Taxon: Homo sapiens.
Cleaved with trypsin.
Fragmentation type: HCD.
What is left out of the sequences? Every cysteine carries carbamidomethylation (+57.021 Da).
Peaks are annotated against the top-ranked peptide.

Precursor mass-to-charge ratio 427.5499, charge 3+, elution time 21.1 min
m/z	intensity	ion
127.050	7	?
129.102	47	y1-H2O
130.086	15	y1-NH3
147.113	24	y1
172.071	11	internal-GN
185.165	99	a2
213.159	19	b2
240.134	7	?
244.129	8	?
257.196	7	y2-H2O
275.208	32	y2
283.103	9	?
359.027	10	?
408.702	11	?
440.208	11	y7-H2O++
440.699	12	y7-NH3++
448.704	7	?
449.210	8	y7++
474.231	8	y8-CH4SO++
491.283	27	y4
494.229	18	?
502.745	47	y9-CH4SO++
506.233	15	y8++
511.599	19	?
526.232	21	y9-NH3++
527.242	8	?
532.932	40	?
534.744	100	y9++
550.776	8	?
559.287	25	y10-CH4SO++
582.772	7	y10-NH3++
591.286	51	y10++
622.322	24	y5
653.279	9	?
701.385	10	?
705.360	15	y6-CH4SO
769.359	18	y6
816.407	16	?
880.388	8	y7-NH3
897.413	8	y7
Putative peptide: VLGNQM(ox)MSEKK
Probability correct: 95%
Close rivals: VLGNQMM(ox)SEKK 5%
Molecular formula: C52H93N15O18S2
Share of listed intensity explained: 78%
From protein: Rho GTPase-activating protein 19 (ARHGAP19, Q14CB8)
Neutral mass: 1279.628 Da
Order not fixed by the main ion series: S8-E9